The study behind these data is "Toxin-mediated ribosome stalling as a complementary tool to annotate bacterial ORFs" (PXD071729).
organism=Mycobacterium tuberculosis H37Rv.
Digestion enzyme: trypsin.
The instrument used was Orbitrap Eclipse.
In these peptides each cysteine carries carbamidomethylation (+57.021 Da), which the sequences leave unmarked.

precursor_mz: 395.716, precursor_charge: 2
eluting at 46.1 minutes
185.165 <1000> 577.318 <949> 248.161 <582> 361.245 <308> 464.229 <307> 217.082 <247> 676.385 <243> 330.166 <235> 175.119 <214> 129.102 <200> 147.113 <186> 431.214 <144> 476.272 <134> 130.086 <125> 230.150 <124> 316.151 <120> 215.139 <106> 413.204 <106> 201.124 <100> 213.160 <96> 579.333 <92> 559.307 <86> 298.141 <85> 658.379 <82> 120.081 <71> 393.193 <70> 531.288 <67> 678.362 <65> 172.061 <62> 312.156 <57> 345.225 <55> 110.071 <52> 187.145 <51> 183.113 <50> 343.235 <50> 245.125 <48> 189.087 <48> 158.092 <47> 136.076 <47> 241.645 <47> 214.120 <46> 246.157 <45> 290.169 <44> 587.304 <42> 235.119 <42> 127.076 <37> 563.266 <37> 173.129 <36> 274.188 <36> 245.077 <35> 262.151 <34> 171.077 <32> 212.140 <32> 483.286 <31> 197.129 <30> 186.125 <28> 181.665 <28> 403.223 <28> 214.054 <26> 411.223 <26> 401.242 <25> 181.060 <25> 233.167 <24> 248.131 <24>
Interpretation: GGVLAMSR, high
Mods: none | Molecular formula: C32H59N11O10S | Share of listed intensity explained: 29% | Bond coverage: 6 of 7 | From protein: Probable short-chain type dehydrogenase/reductase (Rv2857c, I6Y1W3) | Taxon: Mycobacterium tuberculosis
Identified fragments:
185.165 <1000>[n/a] 577.318 <949>[y5+] 248.161 <582>[n/a] 361.245 <308>[n/a] 464.229 <307>[y4+] 217.082 <247>[n/a] 676.385 <243>[y6+] 330.166 <235>[n/a] 175.119 <214>[y1+] 129.102 <200>[n/a] 147.113 <186>[n/a] 431.214 <144>[n/a] 476.272 <134>[n/a] 130.086 <125>[n/a] 230.150 <124>[n/a] 316.151 <120>[n/a] 215.139 <106>[n/a] 413.204 <106>[n/a] 201.124 <100>[n/a] 213.160 <96>[n/a] 579.333 <92>[n/a] 559.307 <86>[y5-H2O+] 298.141 <85>[n/a] 658.379 <82>[y6-H2O+] 120.081 <71>[n/a] 393.193 <70>[y3+] 531.288 <67>[n/a] 678.362 <65>[n/a] 172.061 <62>[n/a] 312.156 <57>[n/a] 345.225 <55>[n/a] 110.071 <52>[n/a] 187.145 <51>[n/a] 183.113 <50>[n/a] 343.235 <50>[n/a] 245.125 <48>[y2-NH3+] 189.087 <48>[n/a] 158.092 <47>[y1-NH3+] 136.076 <47>[n/a] 241.645 <47>[n/a] 214.120 <46>[b3+] 246.157 <45>[n/a] 290.169 <44>[n/a] 587.304 <42>[n/a] 235.119 <42>[n/a] 127.076 <37>[n/a] 563.266 <37>[n/a] 173.129 <36>[n/a] 274.188 <36>[n/a] 245.077 <35>[n/a] 262.151 <34>[y2+] 171.077 <32>[n/a] 212.140 <32>[n/a] 483.286 <31>[n/a] 197.129 <30>[n/a] 186.125 <28>[a3+] 181.665 <28>[n/a] 403.223 <28>[n/a] 214.054 <26>[n/a] 411.223 <26>[n/a] 401.242 <25>[n/a] 181.060 <25>[n/a] 233.167 <24>[n/a] 248.131 <24>[n/a]